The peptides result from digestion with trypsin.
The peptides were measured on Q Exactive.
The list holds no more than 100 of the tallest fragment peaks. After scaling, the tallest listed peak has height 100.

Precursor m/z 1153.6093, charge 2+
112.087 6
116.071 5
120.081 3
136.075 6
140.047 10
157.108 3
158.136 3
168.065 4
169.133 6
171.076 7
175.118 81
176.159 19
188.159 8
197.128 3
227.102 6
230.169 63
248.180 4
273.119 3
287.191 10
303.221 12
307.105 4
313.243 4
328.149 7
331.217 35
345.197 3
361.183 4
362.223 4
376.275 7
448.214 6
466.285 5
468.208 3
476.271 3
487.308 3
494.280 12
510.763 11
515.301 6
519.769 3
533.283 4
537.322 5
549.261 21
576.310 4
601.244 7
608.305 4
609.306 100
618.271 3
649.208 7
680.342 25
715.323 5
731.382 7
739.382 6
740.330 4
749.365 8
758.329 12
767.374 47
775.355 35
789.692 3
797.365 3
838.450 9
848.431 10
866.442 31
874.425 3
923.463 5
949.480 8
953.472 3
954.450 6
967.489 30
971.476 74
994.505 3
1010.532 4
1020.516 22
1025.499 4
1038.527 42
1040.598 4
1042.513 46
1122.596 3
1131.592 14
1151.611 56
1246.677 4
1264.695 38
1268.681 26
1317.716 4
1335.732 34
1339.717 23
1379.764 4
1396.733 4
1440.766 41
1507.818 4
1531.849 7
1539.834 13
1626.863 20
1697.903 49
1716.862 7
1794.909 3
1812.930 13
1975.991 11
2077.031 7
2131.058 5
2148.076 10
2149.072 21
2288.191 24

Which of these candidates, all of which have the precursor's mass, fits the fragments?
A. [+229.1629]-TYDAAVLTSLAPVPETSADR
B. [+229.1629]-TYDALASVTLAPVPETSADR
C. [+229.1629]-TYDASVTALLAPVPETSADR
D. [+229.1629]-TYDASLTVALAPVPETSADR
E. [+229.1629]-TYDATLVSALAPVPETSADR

It is C, [+229.1629]-TYDASVTALLAPVPETSADR. Matched b and y ions per candidate: 20 for A, 20 for B, 28 for C, 22 for D and 20 for E.

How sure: almost certain, 99%
Assignments:
609.306,b3
175.118,y1
971.476,y9
230.169,cleaved tag
1151.611,b9
1697.903,y17
767.374,b5
1042.513,y10
1038.527,b8
1440.766,y14
1264.695,b10
775.355,y7
331.217,b1
1335.732,b11
866.442,b6
967.489,b7
1268.681,y12
680.342,b4
1339.717,y13
1020.516,b8-H2O
549.261,y5
1626.863,y16
1539.834,y15
1812.930,y18
758.329,y7-NH3
303.221,a1
494.280,b2
1975.991,y19
848.431,b6-H2O
838.450,a6
949.480,b7-H2O
749.365,b5-H2O
1531.849,b13
601.244,internal-PETSAD
328.149,internal-PET
169.133,internal-PV-CO
954.450,y9-NH3
112.087,immonium R-NH3
227.102,internal-PE
136.075,immonium Y
448.214,y4
739.382,a5
466.285,a2
1246.677,b10-H2O
361.183,y3
1010.532,a8
1317.716,b11-H2O
874.425,y8
273.119,y2-NH3
1794.909,y18-H2O
157.108,y1-H2O
953.472,y9-H2O
476.271,b2-H2O
197.128,internal-PV